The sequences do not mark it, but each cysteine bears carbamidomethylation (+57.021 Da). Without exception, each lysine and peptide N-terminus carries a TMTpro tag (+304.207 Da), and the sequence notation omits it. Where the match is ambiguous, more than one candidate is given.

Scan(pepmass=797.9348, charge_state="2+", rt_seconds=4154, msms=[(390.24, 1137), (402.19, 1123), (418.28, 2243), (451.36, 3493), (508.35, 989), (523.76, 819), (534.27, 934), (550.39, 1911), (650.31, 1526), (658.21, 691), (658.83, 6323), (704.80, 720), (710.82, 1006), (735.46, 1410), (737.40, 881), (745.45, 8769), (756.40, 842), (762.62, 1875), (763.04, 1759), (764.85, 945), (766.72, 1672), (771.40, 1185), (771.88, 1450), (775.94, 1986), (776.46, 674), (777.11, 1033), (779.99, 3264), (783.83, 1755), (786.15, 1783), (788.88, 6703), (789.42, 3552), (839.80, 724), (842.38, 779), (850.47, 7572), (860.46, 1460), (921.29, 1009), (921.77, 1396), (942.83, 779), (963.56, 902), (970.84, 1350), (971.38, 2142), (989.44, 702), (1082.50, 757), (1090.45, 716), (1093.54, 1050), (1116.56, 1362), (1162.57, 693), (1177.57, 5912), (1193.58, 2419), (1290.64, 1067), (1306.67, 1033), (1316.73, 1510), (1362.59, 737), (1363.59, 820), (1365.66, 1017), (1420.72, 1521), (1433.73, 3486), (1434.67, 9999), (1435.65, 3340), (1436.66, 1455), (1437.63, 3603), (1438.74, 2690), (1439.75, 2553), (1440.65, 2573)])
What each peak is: 402.19 y3 +LNR, 745.45 y6 +LTE, 860.46 y7 +D, 989.44 y8 +E, 1090.45 y9 +T, 1177.57 y10 +S, 418.28 b1 +L, 735.46 b4 +STE, 850.47 b5 +D, 963.56 b6 +L, 1193.58 b8 +TE, 1306.67 b9 +L, 1420.72 b10 +N, 842.38 y7-H2O, 390.24 a1, 788.88 parent-H2O++
Proposed peptide: LSTEDLTELNR (prob. 0.99)
PTMs: only the fixed ones
Formula: C61[13C]7H116N16[15N]2O25
Calculated monoisotopic mass: 1593.8535 Da
Mass error: +1.0 ppm
Explained intensity: 33%
Cleavages seen: 9 of 10
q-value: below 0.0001
Protein match: L-proline glycine betaine binding ABC transporter protein ProX (KY5_3270, A0A291Q9P9)
Protein positions: 279-289
Species: Streptomyces formicae

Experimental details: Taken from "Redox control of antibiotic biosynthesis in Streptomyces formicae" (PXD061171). Sample origin: Streptomyces formicae. Sample conditions: material: whole-cell biomass; medium: SFM agar; time: 5 days growth. The proteins underwent trypsin digestion. The measurements used Orbitrap Eclipse as the mass spectrometer and CID for fragmentation. Fragment m/z values are accurate only to about 0.5.